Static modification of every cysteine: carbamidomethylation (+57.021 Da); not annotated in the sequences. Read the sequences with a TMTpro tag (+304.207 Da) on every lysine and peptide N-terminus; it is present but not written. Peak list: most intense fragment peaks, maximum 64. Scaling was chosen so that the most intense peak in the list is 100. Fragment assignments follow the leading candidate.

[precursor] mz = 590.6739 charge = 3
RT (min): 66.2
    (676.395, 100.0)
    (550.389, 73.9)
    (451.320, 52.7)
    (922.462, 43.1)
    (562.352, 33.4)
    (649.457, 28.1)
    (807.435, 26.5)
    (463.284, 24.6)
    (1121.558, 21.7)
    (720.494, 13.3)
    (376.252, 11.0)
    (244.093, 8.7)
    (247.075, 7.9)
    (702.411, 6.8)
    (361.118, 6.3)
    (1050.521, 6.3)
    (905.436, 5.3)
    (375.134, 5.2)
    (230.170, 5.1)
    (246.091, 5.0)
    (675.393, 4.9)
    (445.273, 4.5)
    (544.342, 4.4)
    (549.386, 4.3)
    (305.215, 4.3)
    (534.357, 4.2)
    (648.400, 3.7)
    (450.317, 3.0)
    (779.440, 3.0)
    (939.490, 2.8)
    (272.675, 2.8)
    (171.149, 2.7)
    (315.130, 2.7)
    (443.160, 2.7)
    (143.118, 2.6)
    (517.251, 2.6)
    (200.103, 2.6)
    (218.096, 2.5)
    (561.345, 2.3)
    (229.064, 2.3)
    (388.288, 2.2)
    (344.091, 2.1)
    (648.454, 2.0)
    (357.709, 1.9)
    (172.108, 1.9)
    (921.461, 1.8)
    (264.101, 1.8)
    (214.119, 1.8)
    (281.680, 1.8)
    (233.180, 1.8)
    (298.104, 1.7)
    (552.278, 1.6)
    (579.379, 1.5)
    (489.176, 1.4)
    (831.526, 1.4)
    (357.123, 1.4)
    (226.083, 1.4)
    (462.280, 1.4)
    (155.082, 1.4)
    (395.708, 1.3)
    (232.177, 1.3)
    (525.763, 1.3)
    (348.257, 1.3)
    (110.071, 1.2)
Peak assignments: 451.32 is y1; 550.39 is y2; 649.46 is y3; 720.49 is y4; 376.25 is b1; 463.28 is b2; 562.35 is b3; 676.40 is b4; 807.44 is b5; 922.46 is b6; 1050.52 is b7; 1121.56 is b8; 831.53 is y5-NH3; 445.27 is b2-H2O; 544.34 is b3-H2O; 905.44 is b6-NH3; 348.26 is a1; 534.36 is a3; 648.40 is a4; 779.44 is a5; 172.11 is int QA-CO; 200.10 is int QA; 214.12 is int VN; 218.10 is int NM-CO; 244.09 is int DQ; 246.09 is int NM; 247.08 is int MD; 315.13 is int DQA; 361.12 is int NMD; 375.13 is int MDQ; 489.18 is int NMDQ; 305.22 is cleaved tag
Likeliest peptide: ASVNMDQAVVK (very strong)
Molecular formula: C64[13C]14H134N16[15N]4O23S
Calculated mass: 1769.0003 Da
Precursor mass error: -0.2 ppm
Intensity explained: 87%
Bonds covered: 10 of 10
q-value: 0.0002
Order not fixed by the main ion series: none

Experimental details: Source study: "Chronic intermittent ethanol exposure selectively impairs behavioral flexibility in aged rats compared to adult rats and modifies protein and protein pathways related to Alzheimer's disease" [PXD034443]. Sample from Rattus norvegicus. Proteins were digested with trypsin. The experiment used Q Exactive HF as its mass spectrometer.